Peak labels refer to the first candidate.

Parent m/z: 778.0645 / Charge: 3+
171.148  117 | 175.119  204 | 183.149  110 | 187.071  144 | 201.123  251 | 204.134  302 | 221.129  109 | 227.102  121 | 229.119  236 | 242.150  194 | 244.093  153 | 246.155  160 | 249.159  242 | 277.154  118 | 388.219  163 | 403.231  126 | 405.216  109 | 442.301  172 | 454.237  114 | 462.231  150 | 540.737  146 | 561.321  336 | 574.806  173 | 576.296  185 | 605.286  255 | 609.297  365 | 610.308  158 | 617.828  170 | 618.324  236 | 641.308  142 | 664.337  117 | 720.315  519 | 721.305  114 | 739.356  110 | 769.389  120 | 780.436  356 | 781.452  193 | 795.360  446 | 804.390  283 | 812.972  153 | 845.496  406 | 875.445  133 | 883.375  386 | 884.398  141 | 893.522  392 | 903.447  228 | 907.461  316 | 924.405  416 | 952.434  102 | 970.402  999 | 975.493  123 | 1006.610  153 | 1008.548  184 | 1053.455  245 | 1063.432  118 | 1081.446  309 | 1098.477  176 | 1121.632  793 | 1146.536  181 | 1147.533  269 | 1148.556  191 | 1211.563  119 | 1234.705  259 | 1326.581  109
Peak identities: [(187.071, "internal DA"), (201.123, "internal LD-CO"), (204.134, "y2"), (229.119, "internal LD"), (242.150, "internal LQ"), (249.159, "a2"), (277.154, "b2"), (403.231, "y4"), (540.737, "y10-H2O^2+"), (561.321, "b10^2+"), (605.286, "y6"), (720.315, "y7"), (780.436, "b7"), (883.375, "y8"), (893.522, "b8"), (970.402, "y9"), (1006.610, "b9"), (1081.446, "y10-NH3"), (1098.477, "y10"), (1121.632, "b10"), (1211.563, "y11"), (1234.705, "b11"), (1326.581, "y12")]
Possible sequences:
1. IYPHGLVLLDLQSYDSDAQGK | high
Modifications: none; Mass error: -1.3 ppm; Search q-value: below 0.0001

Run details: The sample material stems from Cricetulus griseus. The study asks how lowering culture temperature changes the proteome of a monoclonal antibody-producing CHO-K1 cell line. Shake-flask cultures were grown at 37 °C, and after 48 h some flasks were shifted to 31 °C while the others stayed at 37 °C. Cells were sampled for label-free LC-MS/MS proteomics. Recorded for this sample: strain: CHO-K1 (monoclonal antibody producing); material: cells; medium: SFM-II; treatment: temperature shift to 31 °C. Digestion of the proteins employed trypsin. Note that the data were acquired on Orbitrap Eclipse with HCD fragmentation.